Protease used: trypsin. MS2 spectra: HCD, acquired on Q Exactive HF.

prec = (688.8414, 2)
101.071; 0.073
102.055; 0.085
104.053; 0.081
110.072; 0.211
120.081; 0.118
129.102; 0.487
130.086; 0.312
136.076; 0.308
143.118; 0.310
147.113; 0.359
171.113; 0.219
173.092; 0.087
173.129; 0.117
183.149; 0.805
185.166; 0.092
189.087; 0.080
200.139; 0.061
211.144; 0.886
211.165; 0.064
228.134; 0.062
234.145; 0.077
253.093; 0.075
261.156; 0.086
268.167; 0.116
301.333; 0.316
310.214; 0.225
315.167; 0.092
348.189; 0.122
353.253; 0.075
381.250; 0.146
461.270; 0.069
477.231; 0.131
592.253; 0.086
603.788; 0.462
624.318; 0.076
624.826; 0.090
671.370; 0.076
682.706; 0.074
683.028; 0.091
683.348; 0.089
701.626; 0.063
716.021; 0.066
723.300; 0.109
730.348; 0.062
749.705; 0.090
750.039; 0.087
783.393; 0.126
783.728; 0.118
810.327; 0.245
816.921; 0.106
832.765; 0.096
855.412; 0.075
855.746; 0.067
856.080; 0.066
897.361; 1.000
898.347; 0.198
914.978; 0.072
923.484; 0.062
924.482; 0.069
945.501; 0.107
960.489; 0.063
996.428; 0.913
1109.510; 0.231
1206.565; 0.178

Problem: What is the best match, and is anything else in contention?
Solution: VAPLVSSMDENSK
Estimated confidence: 0.99

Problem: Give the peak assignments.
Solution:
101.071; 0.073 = n/a
102.055; 0.085 = imm. E
104.053; 0.081 = imm. M
110.072; 0.211 = n/a
120.081; 0.118 = n/a
129.102; 0.487 = y1-H2O
130.086; 0.312 = y1-NH3
136.076; 0.308 = n/a
143.118; 0.310 = a2
147.113; 0.359 = y1
171.113; 0.219 = b2
173.092; 0.087 = n/a
173.129; 0.117 = n/a
183.149; 0.805 = int PL-CO
185.166; 0.092 = n/a
189.087; 0.080 = n/a
200.139; 0.061 = n/a
211.144; 0.886 = int PL
211.165; 0.064 = n/a
228.134; 0.062 = n/a
234.145; 0.077 = y2
253.093; 0.075 = n/a
261.156; 0.086 = n/a
268.167; 0.116 = b3
301.333; 0.316 = n/a
310.214; 0.225 = int PLV
315.167; 0.092 = n/a
348.189; 0.122 = y3
353.253; 0.075 = a4
381.250; 0.146 = b4
461.270; 0.069 = n/a
477.231; 0.131 = y4
592.253; 0.086 = y5
603.788; 0.462 = y11^2
624.318; 0.076 = n/a
624.826; 0.090 = n/a
671.370; 0.076 = n/a
682.706; 0.074 = n/a
683.028; 0.091 = n/a
683.348; 0.089 = n/a
701.626; 0.063 = n/a
716.021; 0.066 = n/a
723.300; 0.109 = y6
730.348; 0.062 = n/a
749.705; 0.090 = n/a
750.039; 0.087 = n/a
783.393; 0.126 = n/a
783.728; 0.118 = n/a
810.327; 0.245 = y7
816.921; 0.106 = n/a
832.765; 0.096 = n/a
855.412; 0.075 = n/a
855.746; 0.067 = n/a
856.080; 0.066 = n/a
897.361; 1.000 = y8
898.347; 0.198 = n/a
914.978; 0.072 = n/a
923.484; 0.062 = n/a
924.482; 0.069 = n/a
945.501; 0.107 = n/a
960.489; 0.063 = n/a
996.428; 0.913 = y9
1109.510; 0.231 = y10
1206.565; 0.178 = y11